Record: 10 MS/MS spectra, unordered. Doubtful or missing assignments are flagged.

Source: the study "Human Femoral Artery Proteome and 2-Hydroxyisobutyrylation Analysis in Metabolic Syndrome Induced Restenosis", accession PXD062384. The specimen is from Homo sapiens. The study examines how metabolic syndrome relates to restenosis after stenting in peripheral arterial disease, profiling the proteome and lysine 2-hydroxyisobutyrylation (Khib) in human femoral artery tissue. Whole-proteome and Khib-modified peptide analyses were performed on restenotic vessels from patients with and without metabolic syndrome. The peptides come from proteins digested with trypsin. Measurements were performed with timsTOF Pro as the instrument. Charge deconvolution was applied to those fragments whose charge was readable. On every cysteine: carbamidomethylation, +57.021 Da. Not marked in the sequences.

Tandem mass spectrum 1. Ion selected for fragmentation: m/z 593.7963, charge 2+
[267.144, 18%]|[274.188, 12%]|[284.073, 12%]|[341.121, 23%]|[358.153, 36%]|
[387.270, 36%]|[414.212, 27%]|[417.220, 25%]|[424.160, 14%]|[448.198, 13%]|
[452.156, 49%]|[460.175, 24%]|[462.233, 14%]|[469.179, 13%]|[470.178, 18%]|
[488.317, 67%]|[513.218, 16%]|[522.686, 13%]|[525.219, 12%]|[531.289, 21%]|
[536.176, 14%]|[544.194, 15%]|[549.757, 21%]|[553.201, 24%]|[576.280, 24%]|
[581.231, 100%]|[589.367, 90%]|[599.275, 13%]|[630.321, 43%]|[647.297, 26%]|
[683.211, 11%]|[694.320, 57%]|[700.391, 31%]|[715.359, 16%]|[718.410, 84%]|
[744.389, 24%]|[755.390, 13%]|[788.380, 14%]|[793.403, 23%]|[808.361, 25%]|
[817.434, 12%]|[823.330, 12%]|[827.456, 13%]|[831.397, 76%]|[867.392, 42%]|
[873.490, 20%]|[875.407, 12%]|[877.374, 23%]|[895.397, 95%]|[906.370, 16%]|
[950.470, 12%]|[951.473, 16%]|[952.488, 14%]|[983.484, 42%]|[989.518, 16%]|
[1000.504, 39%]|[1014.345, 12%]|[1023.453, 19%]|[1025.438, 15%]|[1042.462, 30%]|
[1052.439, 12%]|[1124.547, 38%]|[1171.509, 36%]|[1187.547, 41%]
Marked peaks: y2 = 274.188; b3 = 341.121; y3 = 387.270; b4-17 = 452.156; b4 = 469.179; y4 = 488.317; y5 = 589.367; y6-18 = 700.391; y6 = 718.410; b8-18 = 895.397; y9-17 = 983.484; y9 = 1000.504
Proposed sequence: WD[Dehydrated]GQETTLVR
Chance of being right: 0.90
Molecular formula: C52H79N15O17
Precursor error: +0.2 ppm
Bond coverage: 7 of 9
Measured neutral mass: 1185.578 Da

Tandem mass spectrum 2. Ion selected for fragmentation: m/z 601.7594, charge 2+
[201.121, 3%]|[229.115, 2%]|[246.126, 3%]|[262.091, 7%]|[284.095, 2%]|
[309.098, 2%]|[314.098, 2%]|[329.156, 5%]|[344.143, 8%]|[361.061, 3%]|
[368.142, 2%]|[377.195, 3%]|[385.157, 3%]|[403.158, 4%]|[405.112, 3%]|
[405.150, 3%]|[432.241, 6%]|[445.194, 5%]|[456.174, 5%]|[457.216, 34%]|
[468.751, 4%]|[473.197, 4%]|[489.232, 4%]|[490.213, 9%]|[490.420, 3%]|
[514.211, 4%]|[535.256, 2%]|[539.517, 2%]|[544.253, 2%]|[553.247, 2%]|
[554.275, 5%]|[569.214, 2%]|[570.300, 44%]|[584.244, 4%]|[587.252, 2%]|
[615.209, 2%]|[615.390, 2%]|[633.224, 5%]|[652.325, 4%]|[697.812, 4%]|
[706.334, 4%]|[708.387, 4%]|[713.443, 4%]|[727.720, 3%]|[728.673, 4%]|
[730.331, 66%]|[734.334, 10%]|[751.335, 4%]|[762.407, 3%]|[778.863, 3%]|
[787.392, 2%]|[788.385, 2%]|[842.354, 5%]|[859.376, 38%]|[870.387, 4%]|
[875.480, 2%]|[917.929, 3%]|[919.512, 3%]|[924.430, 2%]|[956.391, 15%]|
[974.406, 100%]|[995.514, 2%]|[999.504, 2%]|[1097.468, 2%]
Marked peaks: a2 = 201.121; b2 = 229.115; y3 = 329.156; b3 = 344.143; a4 = 445.194; y4 = 457.216; b4 = 473.197; y9^2+ = 544.253; y5 = 570.300; b5-18 = 615.209; b5 = 633.224; y6 = 730.331; y7-17 = 842.354; y7 = 859.376; y8-18 = 956.391; y8 = 974.406
Proposed sequence: DIDECLQN[Ammonia-loss]GR
Chance of being right: 0.60
Next best: DIDECLQ[Ammonia-loss]NGR, 0.10
The site of the modification is ambiguous.
Measured neutral mass: 1201.504 Da

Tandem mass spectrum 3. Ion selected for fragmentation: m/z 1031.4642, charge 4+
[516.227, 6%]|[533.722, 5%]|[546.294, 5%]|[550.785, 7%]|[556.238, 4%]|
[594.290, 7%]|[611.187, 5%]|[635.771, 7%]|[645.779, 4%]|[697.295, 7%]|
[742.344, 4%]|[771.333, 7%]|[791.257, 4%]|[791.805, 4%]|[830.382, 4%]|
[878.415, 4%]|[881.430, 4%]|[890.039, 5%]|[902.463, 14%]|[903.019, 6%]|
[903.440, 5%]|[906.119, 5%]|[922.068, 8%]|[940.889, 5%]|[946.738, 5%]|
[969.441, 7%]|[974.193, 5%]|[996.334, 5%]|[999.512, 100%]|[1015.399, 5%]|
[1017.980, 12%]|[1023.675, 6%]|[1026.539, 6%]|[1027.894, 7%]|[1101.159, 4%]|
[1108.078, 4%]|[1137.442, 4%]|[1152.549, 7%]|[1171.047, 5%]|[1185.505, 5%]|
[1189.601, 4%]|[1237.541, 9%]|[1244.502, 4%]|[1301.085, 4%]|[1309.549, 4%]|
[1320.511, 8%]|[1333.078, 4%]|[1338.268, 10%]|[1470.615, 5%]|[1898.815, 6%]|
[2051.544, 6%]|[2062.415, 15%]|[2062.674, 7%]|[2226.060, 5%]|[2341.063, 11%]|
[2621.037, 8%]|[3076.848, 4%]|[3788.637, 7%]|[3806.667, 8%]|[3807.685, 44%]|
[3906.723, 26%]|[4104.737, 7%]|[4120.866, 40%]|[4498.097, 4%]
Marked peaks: y4 = 546.294; y9^2+ = 550.785; y10^2+ = 594.290; b13^2+ = 697.295; y19^3+ = 742.344; y7 = 902.463; b17-17^2+ = 940.889; y8 = 999.512; y22^2+ = 1301.085; y33-18 = 3788.637; y33 = 3806.667; y33 isotope = 3807.685
Proposed sequence: LTTPGFSHSCSMSQNFDMFVSHYSSVSTPPCVHVYK isolated at M+1
Chance of being right: 0.85
Molecular formula: C181H265N47O56S4
Bond coverage: 9 of 35
Measured neutral mass: 4121.828 Da (M+1 peak)

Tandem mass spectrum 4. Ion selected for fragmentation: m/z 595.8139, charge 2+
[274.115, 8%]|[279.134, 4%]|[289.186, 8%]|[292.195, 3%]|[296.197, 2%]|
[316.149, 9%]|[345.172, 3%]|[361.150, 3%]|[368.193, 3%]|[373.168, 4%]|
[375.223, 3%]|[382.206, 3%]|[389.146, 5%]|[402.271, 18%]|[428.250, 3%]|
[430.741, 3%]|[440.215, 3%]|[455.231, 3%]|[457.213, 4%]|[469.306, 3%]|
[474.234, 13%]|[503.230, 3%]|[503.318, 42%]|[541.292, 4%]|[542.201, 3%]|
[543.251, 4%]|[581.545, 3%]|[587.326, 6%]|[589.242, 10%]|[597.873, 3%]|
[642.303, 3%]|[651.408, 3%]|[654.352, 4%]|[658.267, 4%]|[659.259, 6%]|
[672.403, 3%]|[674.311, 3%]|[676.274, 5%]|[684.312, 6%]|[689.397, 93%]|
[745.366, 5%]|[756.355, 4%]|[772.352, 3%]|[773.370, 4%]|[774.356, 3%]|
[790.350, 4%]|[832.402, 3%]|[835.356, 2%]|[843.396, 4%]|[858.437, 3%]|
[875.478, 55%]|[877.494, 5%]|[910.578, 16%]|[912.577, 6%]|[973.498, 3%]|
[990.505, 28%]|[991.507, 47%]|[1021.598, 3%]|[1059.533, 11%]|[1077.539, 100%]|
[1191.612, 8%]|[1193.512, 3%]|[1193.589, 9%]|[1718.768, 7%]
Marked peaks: y3 = 289.186; b3 = 316.149; internal-WW-28 = 345.172; internal-WW = 373.168; internal-SDW = 389.146; y4 = 402.271; y5 = 503.318; internal-DWWT = 589.242; y6 = 689.397; y7 = 875.478; y8 = 990.505; y9-18 = 1059.533; y9 = 1077.539
Proposed sequence: ISDWWTLAAK
Chance of being right: 0.99
Molecular formula: C57H83N13O15
Precursor error: +0.1 ppm
Bond coverage: 7 of 9
Measured neutral mass: 1189.613 Da
Specificity: one end was not made by the enzyme

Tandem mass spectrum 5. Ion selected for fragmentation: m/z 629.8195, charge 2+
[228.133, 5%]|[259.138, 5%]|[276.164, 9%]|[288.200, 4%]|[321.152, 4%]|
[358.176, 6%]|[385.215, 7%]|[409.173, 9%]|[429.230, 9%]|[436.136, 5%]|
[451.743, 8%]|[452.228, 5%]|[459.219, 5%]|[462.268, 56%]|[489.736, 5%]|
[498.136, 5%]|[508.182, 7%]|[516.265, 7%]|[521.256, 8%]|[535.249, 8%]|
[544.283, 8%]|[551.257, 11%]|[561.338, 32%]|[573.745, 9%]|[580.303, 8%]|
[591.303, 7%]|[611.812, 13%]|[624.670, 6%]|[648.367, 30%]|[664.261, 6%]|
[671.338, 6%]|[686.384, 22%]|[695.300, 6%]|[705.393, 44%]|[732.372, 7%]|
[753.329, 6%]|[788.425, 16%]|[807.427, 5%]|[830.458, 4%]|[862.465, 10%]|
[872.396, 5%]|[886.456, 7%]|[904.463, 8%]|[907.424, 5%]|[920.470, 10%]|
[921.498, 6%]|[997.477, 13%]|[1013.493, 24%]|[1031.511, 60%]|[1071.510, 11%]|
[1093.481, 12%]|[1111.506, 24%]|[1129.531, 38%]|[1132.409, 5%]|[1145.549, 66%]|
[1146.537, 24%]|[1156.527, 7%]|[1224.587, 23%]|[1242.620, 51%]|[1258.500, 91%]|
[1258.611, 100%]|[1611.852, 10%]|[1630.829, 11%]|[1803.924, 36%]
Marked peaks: b2 = 228.133; y2-17 = 259.138; y2 = 276.164; y9^2+ = 451.743; y4 = 462.268; y10^2+ = 516.265; y5 = 561.338; y6 = 648.367; y7 = 705.393; y8 = 788.425; y10-18 = 1013.493; y10 = 1031.511; y11 = 1145.549
Proposed sequence: INENT[Dehydrated]GSVSVTR
Chance of being right: 0.70
Next best: INE[Dehydrated]NTGSVSVTR, 0.20
The site of the modification is ambiguous.
Measured neutral mass: 1257.624 Da

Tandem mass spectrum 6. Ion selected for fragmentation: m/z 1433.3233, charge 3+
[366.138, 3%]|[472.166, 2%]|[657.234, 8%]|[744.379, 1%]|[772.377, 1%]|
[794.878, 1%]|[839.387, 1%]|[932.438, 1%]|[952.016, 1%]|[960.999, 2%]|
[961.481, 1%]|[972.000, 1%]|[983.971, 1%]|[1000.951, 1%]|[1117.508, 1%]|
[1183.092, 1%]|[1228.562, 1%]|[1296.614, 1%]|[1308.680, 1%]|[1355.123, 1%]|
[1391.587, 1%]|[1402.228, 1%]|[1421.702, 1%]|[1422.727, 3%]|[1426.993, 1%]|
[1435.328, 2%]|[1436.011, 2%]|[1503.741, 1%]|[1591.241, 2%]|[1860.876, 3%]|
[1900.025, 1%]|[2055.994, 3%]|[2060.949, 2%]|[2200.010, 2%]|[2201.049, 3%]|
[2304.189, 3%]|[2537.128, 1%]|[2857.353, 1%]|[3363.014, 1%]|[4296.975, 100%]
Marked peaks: y14^2+ = 794.878; y10 = 1117.508; b25^2+ = 1355.123; prec-18^3+ = 1426.993; y19 = 2055.994; prec = 4296.975
Proposed sequence: VEYTPYEEGLHSVDVTYDGSPVPSSPFQVPVTEGCDPSR isolated at M+1
Chance of being right: 0.40
Next best: VEYTPYEEGLHSVDVTYDGSPVPSSPFQ[Deamidated]VPVTEGCDPSR, 0.15
Deamidation and a 13C precursor both add about 1 Da.
Measured neutral mass: 4296.948 Da (M+1 peak)

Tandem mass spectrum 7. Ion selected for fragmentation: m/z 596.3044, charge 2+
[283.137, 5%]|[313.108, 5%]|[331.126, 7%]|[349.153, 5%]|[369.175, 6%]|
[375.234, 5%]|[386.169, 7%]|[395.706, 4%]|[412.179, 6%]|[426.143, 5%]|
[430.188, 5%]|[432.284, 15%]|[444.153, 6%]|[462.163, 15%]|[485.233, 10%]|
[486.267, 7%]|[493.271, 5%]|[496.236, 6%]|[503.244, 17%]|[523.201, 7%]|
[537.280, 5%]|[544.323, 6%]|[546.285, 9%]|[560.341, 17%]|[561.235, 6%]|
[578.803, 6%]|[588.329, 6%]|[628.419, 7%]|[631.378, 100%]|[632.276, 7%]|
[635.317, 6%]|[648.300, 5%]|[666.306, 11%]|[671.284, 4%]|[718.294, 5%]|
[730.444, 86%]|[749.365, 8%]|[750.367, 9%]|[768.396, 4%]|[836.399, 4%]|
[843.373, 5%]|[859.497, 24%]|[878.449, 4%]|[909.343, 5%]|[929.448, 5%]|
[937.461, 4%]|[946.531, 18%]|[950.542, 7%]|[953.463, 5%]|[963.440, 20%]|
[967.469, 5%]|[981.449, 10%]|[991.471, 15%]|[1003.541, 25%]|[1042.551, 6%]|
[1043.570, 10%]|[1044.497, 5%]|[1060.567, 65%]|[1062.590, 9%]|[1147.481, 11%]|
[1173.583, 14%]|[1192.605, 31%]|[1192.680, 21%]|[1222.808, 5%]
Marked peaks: internal-GGSE = 331.126; y4 = 432.284; b5-18 = 444.153; b5 = 462.163; y10-18^2+ = 493.271; y5 = 560.341; b6 = 561.235; y6 = 631.378; b7 = 632.276; y7 = 730.444; b9-18 = 843.373; y8 = 859.497; y9 = 946.531; y10 = 1003.541; y11-18 = 1042.551; y11 = 1060.567
Proposed sequence: MGGSEVAQTLAK
Chance of being right: 0.99
Molecular formula: C49H86N14O18S
Precursor error: -1.9 ppm
Bond coverage: 8 of 11
Measured neutral mass: 1190.594 Da
Specificity: one end was not made by the enzyme

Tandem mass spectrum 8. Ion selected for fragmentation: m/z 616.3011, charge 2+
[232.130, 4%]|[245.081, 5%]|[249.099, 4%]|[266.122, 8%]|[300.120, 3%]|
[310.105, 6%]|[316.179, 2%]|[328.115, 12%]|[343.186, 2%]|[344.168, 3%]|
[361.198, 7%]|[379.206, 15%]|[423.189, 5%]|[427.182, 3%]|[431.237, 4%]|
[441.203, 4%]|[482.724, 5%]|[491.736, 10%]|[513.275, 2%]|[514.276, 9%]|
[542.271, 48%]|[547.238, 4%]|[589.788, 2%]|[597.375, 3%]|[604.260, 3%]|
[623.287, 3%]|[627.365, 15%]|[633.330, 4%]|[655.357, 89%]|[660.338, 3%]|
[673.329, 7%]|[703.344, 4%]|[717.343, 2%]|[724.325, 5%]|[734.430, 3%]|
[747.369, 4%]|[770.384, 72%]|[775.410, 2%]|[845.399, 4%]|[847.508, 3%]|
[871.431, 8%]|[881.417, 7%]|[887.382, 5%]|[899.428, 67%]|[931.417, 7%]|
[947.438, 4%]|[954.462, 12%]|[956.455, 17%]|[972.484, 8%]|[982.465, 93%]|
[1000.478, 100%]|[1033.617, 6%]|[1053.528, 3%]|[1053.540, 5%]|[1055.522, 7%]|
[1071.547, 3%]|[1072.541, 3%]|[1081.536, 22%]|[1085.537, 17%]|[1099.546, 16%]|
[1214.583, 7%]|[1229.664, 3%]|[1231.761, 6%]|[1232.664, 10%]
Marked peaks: y2 = 232.130; b2-17 = 249.099; b2 = 266.122; b3-18 = 361.198; b3 = 379.206; b7-18^2+ = 441.203; b8-18^2+ = 491.736; a4 = 514.276; b4 = 542.271; a5 = 627.365; b5 = 655.357; b6 = 770.384; a7 = 871.431; b7-18 = 881.417; b7 = 899.428; a8 = 972.484; b8-18 = 982.465; b8 = 1000.478; a9 = 1071.547; b9-18 = 1081.536; b9 = 1099.546
Proposed sequence: HQLYIDETVN
Chance of being right: 0.99
Molecular formula: C54H82N14O19
Precursor error: -0.3 ppm
Bond coverage: 8 of 9
Measured neutral mass: 1230.588 Da
Specificity: one end was not made by the enzyme

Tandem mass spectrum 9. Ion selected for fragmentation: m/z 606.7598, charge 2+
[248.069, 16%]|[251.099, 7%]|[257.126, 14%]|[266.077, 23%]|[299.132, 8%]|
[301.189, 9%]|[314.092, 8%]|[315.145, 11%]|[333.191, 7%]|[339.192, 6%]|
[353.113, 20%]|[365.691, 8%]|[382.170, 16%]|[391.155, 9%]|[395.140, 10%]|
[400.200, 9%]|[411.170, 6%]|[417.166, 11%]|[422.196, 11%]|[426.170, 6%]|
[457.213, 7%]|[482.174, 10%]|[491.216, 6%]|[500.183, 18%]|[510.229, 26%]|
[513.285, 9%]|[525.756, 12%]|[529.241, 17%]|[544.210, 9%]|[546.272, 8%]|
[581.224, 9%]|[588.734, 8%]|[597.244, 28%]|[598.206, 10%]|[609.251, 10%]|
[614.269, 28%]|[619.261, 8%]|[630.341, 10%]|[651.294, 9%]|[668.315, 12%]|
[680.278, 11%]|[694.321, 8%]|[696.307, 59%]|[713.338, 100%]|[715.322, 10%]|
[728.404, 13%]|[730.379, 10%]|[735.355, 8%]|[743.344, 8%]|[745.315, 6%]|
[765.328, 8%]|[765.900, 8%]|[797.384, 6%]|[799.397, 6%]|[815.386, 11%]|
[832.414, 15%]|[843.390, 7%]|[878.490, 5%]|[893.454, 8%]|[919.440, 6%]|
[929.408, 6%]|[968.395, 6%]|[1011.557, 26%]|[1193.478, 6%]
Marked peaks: y2-18 = 248.069; b2 = 315.145; y3 = 353.113; internal-FSC = 395.140; y4-18 = 482.174; y4 = 500.183; b5-17 = 597.244; b5 = 614.269; b6-17 = 696.307; b6 = 713.338
Proposed sequence: WQQGNVFSCS
Chance of being right: 0.99
Molecular formula: C52H73N15O17S
Precursor error: +1.7 ppm
Bond coverage: 4 of 9
Measured neutral mass: 1211.505 Da
Specificity: one end was not made by the enzyme

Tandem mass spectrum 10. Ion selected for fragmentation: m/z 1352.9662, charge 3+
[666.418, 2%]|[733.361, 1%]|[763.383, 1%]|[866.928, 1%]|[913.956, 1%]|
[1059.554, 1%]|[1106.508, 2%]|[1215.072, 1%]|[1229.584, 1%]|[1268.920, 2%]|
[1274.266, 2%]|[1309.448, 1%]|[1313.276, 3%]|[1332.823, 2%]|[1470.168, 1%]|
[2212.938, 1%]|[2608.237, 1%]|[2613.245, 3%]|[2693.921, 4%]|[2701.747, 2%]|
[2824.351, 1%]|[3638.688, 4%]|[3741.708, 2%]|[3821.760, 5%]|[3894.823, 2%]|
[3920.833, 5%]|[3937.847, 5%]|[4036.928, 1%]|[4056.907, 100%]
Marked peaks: y7 = 763.383; b18^2+ = 1106.508; b34-17 = 3821.760; b35-17 = 3920.833; b35 = 3937.847; prec = 4056.907
Proposed sequence: LEQCEVPEREEQEQQAEVSKPTPTPEGTSQDVTTVT
Chance of being right: 0.60
Measured neutral mass: 4055.877 Da